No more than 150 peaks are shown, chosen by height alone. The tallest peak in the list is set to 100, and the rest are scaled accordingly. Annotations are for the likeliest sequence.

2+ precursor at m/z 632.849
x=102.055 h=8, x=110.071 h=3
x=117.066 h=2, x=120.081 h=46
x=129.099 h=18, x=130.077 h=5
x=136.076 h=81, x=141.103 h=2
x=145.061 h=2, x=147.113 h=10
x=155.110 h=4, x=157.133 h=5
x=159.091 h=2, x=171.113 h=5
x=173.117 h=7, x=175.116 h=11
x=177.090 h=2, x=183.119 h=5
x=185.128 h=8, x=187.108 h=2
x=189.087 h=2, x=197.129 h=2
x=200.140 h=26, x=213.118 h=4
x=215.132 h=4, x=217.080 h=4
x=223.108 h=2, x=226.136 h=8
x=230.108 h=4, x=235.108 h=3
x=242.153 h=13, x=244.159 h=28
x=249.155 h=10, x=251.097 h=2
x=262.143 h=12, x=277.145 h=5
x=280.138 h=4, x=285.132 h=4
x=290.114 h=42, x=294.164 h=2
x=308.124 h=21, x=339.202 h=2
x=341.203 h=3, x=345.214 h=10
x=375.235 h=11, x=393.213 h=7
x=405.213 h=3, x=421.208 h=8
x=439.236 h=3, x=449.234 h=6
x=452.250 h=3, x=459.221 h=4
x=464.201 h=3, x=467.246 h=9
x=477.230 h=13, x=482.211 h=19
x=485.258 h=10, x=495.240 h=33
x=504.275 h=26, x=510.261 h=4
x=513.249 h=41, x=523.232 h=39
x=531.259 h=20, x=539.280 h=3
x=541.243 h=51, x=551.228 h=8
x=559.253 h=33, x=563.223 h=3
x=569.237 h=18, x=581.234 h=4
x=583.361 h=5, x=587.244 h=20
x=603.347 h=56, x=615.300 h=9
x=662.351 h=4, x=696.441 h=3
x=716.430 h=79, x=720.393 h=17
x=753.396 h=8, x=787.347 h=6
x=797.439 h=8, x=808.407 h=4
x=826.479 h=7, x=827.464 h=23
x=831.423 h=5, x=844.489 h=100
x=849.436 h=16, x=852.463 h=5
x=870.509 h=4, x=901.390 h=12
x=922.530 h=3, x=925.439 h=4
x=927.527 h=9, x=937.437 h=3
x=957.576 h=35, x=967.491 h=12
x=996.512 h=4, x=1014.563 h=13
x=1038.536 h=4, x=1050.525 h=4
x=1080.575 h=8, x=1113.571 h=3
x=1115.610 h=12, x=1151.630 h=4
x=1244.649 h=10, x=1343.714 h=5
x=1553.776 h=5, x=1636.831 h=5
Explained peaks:
175.116  y1 +R
375.235  y3 +IS
504.275  y4 +E
603.347  y5 +V
716.430  y6 +L
844.489  y7 +Q
957.576  y8 +L
145.061  b2 +GS
308.124  b3 +Y
421.208  b4 +L
662.351  b6 +QL
826.479  y7-H2O
827.464  y7-NH3
290.114  b3-H2O
531.259  b5-H2O
117.066  a2
393.213  a4
405.213  internal YLQ
102.055  E immonium
136.076  Y immonium
Interpretation: GSYLQLVEISR (0.99)
PTMs: none; Intensity explained: 40%; Bonds covered: 8 of 10; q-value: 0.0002; Measured neutral mass: 1263.683 Da; Stretches of unproven order: G1-S2, I9-S10

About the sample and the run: The peptides come from proteins digested with trypsin.